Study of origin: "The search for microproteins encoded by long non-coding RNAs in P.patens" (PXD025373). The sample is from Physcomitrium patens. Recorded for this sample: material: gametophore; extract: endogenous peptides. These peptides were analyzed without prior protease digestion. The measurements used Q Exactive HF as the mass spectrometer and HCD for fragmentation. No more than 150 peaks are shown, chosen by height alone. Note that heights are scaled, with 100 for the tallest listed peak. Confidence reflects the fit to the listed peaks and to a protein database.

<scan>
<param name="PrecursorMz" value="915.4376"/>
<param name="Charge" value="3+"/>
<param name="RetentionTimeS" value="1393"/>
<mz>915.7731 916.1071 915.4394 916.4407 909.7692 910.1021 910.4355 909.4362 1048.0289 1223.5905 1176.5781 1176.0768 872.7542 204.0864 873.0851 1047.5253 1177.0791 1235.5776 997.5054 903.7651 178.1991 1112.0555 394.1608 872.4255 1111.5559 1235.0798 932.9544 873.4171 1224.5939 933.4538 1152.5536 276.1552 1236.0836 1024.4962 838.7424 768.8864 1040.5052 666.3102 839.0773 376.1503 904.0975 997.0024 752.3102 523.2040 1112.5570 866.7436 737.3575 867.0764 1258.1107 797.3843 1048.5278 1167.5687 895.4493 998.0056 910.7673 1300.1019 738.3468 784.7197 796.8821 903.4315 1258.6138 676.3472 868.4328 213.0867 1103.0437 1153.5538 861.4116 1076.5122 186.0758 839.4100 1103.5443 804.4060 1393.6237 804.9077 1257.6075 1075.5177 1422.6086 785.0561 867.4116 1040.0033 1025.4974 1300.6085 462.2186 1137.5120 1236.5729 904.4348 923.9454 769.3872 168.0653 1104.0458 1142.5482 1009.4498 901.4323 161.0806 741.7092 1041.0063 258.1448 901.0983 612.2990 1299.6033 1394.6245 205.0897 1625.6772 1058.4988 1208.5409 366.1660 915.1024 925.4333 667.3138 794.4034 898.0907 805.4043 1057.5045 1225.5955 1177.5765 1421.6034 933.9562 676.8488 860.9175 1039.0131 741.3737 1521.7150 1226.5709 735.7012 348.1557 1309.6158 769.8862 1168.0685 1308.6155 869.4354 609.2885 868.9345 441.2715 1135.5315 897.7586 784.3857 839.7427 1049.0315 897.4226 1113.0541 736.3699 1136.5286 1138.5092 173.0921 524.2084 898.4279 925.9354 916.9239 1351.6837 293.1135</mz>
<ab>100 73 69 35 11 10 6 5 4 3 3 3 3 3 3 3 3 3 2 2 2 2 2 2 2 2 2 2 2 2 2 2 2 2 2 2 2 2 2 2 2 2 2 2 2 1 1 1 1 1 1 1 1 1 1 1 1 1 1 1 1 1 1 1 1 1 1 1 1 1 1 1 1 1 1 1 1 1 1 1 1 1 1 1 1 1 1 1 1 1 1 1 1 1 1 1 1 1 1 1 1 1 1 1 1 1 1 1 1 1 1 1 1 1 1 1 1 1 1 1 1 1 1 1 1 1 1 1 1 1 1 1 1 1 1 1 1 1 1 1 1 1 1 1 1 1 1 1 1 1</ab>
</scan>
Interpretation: [Acetyl]-STYEQTKEQAGQKAQETKGFGEEK
How sure: confident, 99%
Other candidates: n/a
Modifications: acetylation on the N-terminus; Precursor error: -1.0 ppm; Intensity explained: 92%; From protein: Uncharacterized protein (LOC112289950, A9SU25); Order not shown by the fragments: G11-Q12, G21-E22
What each peak is: p 3+ isotope = 915.7731, p 3+ 2nd isotope = 916.1071, p 3+ = 915.4394, p 3+ 3rd isotope = 916.4407, p-NH3 3+ = 909.7692, p-NH3 3+ isotope = 910.1021, p-NH3 3+ 2nd isotope = 910.4355, p-H2O 3+ = 909.4362, y19 2+ isotope = 1048.0289, y11 = 1223.5905, y21 2+ isotope = 1176.5781, y21 2+ = 1176.0768, y23 3+ isotope = 872.7542, y23 3+ 2nd isotope = 873.0851, y19 2+ = 1047.5253, y21 2+ 2nd isotope = 1177.0791, b22 2+ isotope = 1235.5776, y18 2+ isotope = 997.5054, y20 2+ isotope = 1112.0555, b3 = 394.1608, y23 3+ = 872.4255, y20 2+ = 1111.5559, b22 2+ = 1235.0798, y17 2+ = 932.9544, y23 3+ 3rd isotope = 873.4171, y11 isotope = 1224.5939, y17 2+ isotope = 933.4538, y10 = 1152.5536, y2 = 276.1552, b22 2+ 2nd isotope = 1236.0836, y9 = 1024.4962, y22 3+ = 838.7424, y14 2+ = 768.8864, b18 2+ isotope = 1040.5052, y6 = 666.3102, y22 3+ isotope = 839.0773, b3-H2O = 376.1503, y18 2+ = 997.0024, b6 = 752.3102, b4 = 523.2040, y20 2+ 2nd isotope = 1112.5570, y22 2+ isotope = 1258.1107, b14 2+ isotope = 797.3843, y19 2+ 2nd isotope = 1048.5278, y21-NH3 2+ = 1167.5687, y8 = 895.4493, y18 2+ 2nd isotope = 998.0056, p-NH3 3+ 3rd isotope = 910.7673, b23 2+ isotope = 1300.1019, y21 3+ isotope = 784.7197, b14 2+ = 796.8821, y22 2+ 2nd isotope = 1258.6138, y12 2+ = 676.3472, y16 2+ = 868.4328, b2-H2O = 213.0867, y20-NH3 2+ = 1103.0437, y10 isotope = 1153.5538, b15 2+ isotope = 861.4116, y22 3+ 2nd isotope = 839.4100, y20-NH3 2+ isotope = 1103.5443, y15 2+ = 804.4060, b12 = 1393.6237, y15 2+ isotope = 804.9077, y22 2+ = 1257.6075, y21 3+ 2nd isotope = 785.0561, b18 2+ = 1040.0033, y9 isotope = 1025.4974, b23 2+ 2nd isotope = 1300.6085, y4 = 462.2186, b9 = 1137.5120, y17-H2O 2+ = 923.9454, y14 2+ isotope = 769.3872, y20-NH3 2+ 2nd isotope = 1104.0458, b8 = 1009.4498, b18 2+ 2nd isotope = 1041.0063, y2-H2O = 258.1448, y11 2+ = 612.2990, b23 2+ = 1299.6033, b12 isotope = 1394.6245, b10 = 1208.5409, a3 = 366.1660, b16 2+ = 925.4333, y6 isotope = 667.3138, y7 = 794.4034, y15 2+ 2nd isotope = 805.4043, y11 2nd isotope = 1225.5955, y21 2+ 3rd isotope = 1177.5765, y17 2+ 2nd isotope = 933.9562, y12 2+ isotope = 676.8488, b15 2+ = 860.9175, y19-NH3 2+ = 1039.0131, b13 = 1521.7150, b22-NH3 2+ = 1226.5709, y14 2+ 2nd isotope = 769.8862, y21-NH3 2+ isotope = 1168.0685, y16 2+ 2nd isotope = 869.4354, y5 = 609.2885, y16 2+ isotope = 868.9345, y10-NH3 = 1135.5315, y21 3+ = 784.3857, y22 3+ 3rd isotope = 839.7427, y19 2+ 3rd isotope = 1049.0315, y20 2+ 3rd isotope = 1113.0541, y10-NH3 isotope = 1136.5286, b9 isotope = 1138.5092, b4 isotope = 524.2084, b16 2+ isotope = 925.9354, y12 = 1351.6837, int(YE) = 293.1135